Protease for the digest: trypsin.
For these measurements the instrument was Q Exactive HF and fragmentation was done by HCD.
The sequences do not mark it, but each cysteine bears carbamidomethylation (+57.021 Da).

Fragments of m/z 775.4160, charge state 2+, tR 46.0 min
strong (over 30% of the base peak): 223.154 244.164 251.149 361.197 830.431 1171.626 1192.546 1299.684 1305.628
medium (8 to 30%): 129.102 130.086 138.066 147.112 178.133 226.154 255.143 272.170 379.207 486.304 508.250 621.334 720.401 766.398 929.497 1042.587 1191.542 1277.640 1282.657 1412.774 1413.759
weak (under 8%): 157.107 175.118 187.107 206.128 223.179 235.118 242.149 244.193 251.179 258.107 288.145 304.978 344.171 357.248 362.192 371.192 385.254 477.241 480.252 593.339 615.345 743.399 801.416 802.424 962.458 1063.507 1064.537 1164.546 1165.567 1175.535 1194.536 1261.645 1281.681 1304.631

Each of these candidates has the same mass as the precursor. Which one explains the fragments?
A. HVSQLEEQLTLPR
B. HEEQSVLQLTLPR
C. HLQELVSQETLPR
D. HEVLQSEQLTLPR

C, which is HLQELVSQETLPR. Matches among the b and y ions: 7 for A, 7 for B, 19 for C and 7 for D.

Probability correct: 99%
Ion assignments: 175.118 [y1 +R], 272.170 [y2 +P], 385.254 [y3 +L], 486.304 [y4 +T], 615.345 [y5 +E], 743.399 [y6 +Q], 830.431 [y7 +S], 929.497 [y8 +V], 1042.587 [y9 +L], 1171.626 [y10 +E], 1299.684 [y11 +Q], 1412.774 [y12 +L], 251.149 [b2 +HL], 379.207 [b3 +Q], 508.250 [b4 +E], 621.334 [b5 +L], 720.401 [b6 +V], 1064.537 [b9 +SQE], 1165.567 [b10 +T], 157.107 [y1-H2O], 255.143 [y2-NH3], 1281.681 [y11-H2O], 1282.657 [y11-NH3], 361.197 [b3-H2O], 1261.645 [b11-NH3], 223.154 [a2], 480.252 [a4], 593.339 [a5], 187.107 [internal-VS], 242.149 [internal-LQ], 258.107 [internal-QE], 371.192 [internal-LQE]